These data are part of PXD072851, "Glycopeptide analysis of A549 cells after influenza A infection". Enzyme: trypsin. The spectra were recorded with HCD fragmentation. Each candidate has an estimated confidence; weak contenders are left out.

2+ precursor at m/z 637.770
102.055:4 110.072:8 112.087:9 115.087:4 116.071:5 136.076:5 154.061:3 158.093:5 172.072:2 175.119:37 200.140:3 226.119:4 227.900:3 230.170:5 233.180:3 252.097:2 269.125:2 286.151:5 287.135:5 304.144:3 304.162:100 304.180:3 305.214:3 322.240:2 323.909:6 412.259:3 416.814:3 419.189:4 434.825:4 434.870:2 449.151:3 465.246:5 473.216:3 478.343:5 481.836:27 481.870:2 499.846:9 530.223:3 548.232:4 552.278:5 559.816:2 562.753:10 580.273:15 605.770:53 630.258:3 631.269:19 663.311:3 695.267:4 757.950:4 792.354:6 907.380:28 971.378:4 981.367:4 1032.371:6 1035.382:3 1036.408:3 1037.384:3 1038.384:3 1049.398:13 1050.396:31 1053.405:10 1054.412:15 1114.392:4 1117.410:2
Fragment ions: 102.055 = imm(E) | 112.087 = imm(R-NH3) | 158.093 = y1-NH3 | 175.119 = y1 | 286.151 = y2-H2O | 287.135 = y2-NH3 | 304.162 = y2 | 305.214 = intact tag | 419.189 = y3 | 465.246 = b1 | 530.223 = y4-H2O | 548.232 = y4 | 552.278 = a2 | 580.273 = b2 | 605.770 = parent-CH4SO++ | 631.269 = y5-CH4SO | 663.311 = b3-CH4SO | 695.267 = y5 | 792.354 = b4-CH4SO | 907.380 = b5-CH4SO | 971.378 = b5
ID: [+304.2071]-C[+57.0215]DM[+15.9949]EDER
Posterior probability: 0.99
Share of listed intensity explained: 57%
Precursor neutral mass: 1273.525 Da
Residues whose order the peaks leave open: none